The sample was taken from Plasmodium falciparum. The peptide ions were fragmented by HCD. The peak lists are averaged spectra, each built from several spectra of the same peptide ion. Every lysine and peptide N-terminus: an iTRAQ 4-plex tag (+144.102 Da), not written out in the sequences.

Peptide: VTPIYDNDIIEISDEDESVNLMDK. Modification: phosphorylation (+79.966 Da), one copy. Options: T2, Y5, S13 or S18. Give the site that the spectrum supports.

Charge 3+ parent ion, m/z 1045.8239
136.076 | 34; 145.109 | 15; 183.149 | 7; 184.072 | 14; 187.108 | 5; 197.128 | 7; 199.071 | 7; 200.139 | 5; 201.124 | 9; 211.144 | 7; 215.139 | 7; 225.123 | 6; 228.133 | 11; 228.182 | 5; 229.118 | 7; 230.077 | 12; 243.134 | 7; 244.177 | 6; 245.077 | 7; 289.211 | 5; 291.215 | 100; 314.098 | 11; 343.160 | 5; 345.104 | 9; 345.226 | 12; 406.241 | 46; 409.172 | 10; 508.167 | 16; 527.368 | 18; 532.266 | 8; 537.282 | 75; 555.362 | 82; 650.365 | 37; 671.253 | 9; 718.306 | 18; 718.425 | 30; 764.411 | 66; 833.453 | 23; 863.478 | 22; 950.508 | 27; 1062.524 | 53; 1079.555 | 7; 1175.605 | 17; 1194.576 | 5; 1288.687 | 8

Answer: S13 (VTPIYDNDIIEIS[Phospho]DEDESVNLMDK). With the modification on S13 there is a fit to y7+ at 950.508, y8+ at 1079.555 and y9+ at 1194.576; with it on S18 there is not. Evidence: b5+ at 718.425, b6+ at 833.453 and b9+ at 1175.605. Fits S13. Does not fit Y5. Placement on S13 fits b4+ at 555.362, b5+ at 718.425 and b6+ at 833.453; placement on T2 does not.

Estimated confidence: high
Explained peaks:
* 136.08 = immonium Y
* 145.11 = whole tag
* 183.15 = internal PI-CO
* 187.11 = internal SV
* 200.14 = internal NL-CO
* 201.12 = internal DI-CO
* 211.14 = internal PI
* 215.14 = internal IE-CO
* 225.12 = internal IE-H2O
* 228.13 = internal NL
* 229.12 = internal DI
* 230.08 = internal DN
* 243.13 = internal IE
* 244.18 = b1+
* 245.08 = internal DE
* 291.22 = y1+
* 343.16 = internal NDI
* 345.10 = internal DND
* 345.23 = b2+
* 406.24 = y2+
* 508.17 = internal YDND
* 527.37 = a4+
* 537.28 = y3+
* 555.36 = b4+
* 650.37 = y4+
* 718.31 = internal PIYDND
* 718.43 = b5+
* 764.41 = y5+
* 833.45 = b6+
* 863.48 = y6+
* 950.51 = y7+
* 1062.52 = b8+
* 1079.56 = y8+
* 1175.61 = b9+
* 1194.58 = y9+
* 1288.69 = b10+